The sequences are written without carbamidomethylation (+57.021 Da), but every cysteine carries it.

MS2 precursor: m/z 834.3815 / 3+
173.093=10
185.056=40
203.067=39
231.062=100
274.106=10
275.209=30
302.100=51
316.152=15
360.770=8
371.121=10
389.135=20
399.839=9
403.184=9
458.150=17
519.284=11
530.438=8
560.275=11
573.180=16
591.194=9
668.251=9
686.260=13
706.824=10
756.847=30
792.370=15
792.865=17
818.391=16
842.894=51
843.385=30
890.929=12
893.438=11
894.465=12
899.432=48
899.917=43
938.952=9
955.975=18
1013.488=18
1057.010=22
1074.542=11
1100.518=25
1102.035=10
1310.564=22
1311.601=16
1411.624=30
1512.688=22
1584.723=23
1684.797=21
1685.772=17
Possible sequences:
1) DDASSDILTATTSTNDMKDEDKK (very high, 99%)
Formula: C99H165N27O46S
Share of listed intensity explained: 70%
Cleavages seen: 13 of 22
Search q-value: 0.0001
Neutral mass: 2500.123 Da
Residues the ladder does not order: T12-D16, M17-D19, E20-D21
Annotated peaks:
- y2, 275.209
- y4, 519.284
- y7, 893.438
- y12, 1411.624
- y13, 1512.688
- y13^2+, 756.847
- y14^2+, 792.370
- y15, 1684.797
- y15^2+, 842.894
- y16^2+, 899.432
- y17^2+, 955.975
- y18^2+, 1013.488
- y19^2+, 1057.010
- y20^2+, 1100.518
- b2, 231.062
- b3, 302.100
- b4, 389.135
- b6, 591.194
- y16-17^2+, 890.929
- b4-18, 371.121
- b5-18, 458.150
- b6-18, 573.180
- b7-18, 686.260
- a2, 203.067
- a3, 274.106
- TA internal, 173.093
- SDI internal, 316.152
- SSDI internal, 403.184
- y14^2+ M+1, 792.865

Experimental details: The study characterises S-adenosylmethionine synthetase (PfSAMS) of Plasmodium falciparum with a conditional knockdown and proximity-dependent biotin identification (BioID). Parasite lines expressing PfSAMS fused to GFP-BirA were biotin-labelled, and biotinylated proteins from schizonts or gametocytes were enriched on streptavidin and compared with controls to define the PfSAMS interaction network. The sample: organism: Plasmodium falciparum; strain: NF54; extract: streptavidin pull-down of biotinylated proteins; method: nanoLC-MS/MS Orbitrap Exploris 480 DDA positive mode. The enzyme used for digestion was trypsin. These are HCD spectra.